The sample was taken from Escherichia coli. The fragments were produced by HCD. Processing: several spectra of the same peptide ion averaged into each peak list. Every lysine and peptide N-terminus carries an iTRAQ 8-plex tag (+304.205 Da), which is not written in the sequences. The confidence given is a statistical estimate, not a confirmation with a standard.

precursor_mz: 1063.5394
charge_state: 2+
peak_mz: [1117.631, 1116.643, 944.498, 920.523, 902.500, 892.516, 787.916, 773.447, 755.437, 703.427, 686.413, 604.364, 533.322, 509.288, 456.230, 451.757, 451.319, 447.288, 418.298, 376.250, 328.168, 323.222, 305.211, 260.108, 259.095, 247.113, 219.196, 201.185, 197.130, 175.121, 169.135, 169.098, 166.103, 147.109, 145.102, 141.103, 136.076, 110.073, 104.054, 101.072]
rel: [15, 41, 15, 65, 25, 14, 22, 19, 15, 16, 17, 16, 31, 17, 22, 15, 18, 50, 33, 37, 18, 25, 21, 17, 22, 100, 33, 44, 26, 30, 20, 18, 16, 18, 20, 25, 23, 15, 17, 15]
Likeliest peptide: AAPAASFPVMQQAYAAPM
Certainty: fairly confident
Modifications: only the fixed ones
Calculated monoisotopic mass: 2125.0643 Da
Share of listed intensity explained: 50%
Cleavages seen: 7 of 17
Protein match: Biotin carboxyl carrier protein of acetyl-CoA carboxylase (accB, P0ABD8)
Position in protein: 35-52
Taxon: Escherichia coli
Order not shown by the fragments: P3-A5, P8-V9, M10-A16, P17-M18
Fragment annotation: imm. Q (101.072); imm. M (104.054); imm. Y (136.076); y(2) (247.113); tag ion (305.211); internal-PVM (328.168); b(1) (376.250); b(2) (447.288); internal-PVMQ (456.230); b(5) (686.413); b(6)-H2O (755.437); b(6) (773.447); a(7) (892.516); b(7)-H2O (902.500); b(7) (920.523); b(9) (1116.643); b(9) iso1 (1117.631)